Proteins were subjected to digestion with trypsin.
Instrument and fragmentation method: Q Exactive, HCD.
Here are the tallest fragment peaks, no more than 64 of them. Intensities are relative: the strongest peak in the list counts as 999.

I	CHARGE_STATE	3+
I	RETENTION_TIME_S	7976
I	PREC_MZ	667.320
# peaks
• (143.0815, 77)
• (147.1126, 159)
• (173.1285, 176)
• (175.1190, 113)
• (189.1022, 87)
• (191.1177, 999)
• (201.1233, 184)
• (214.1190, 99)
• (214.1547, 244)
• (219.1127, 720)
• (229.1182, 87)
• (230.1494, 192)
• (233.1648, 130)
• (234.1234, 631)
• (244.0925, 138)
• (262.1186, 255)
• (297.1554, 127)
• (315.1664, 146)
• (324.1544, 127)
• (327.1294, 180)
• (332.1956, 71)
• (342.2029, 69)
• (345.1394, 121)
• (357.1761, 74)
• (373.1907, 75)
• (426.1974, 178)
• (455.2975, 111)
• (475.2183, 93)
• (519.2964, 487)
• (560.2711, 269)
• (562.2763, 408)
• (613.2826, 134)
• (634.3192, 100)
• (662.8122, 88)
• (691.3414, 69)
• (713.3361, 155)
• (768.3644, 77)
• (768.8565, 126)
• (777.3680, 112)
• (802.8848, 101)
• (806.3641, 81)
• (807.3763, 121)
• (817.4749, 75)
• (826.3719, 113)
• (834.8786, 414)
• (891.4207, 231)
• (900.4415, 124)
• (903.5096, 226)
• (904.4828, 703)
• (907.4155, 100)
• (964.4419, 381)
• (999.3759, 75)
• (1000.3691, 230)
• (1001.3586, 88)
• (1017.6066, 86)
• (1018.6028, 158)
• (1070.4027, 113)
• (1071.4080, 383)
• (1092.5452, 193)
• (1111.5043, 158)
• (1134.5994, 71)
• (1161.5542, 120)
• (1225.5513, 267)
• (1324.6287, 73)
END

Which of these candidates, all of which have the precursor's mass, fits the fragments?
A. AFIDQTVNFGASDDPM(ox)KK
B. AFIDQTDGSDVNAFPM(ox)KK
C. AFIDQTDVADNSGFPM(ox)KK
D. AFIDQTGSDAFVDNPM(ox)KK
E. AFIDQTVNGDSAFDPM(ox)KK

Result: A, AFIDQTVNFGASDDPM(ox)KK.

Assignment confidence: 99%
Peak identities:
* 147.11 = y1 +K
* 519.30 = y4 +PM(ox)K
* 634.32 = y5 +D
* 907.42 = y8 +ASD
* 964.44 = y9 +G
* 1111.50 = y10 +F
* 1225.55 = y11 +N
* 613.28 = y11 2+
* 1324.63 = y12 +V
* 662.81 = y12 2+
* 713.34 = y13 2+ +T
* 777.37 = y14 2+ +Q
* 834.88 = y15 2+ +D
* 891.42 = y16 2+ +I
* 219.11 = b2 +AF
* 332.20 = b3 +I
* 455.30 = y4-CH4SO
* 900.44 = y9-CH4SO
* 1161.55 = y11-CH4SO
* 768.36 = y14-H2O 2+
* 768.86 = y14-NH3 2+
* 802.88 = y15-CH4SO 2+
* 826.37 = y15-NH3 2+
* 191.12 = a2
* 173.13 = TV-CO internal
* 201.12 = TV internal
* 214.12 = VN internal
* 229.12 = ID internal
* 234.12 = NF-CO internal
* 244.09 = DQ internal
* 262.12 = NF internal
* 297.16 = TVN-H2O internal
* 315.17 = TVN internal
* 327.13 = DQT-H2O internal
* 345.14 = DQT internal
* 357.18 = IDQ internal
* 373.19 = PM(ox)K internal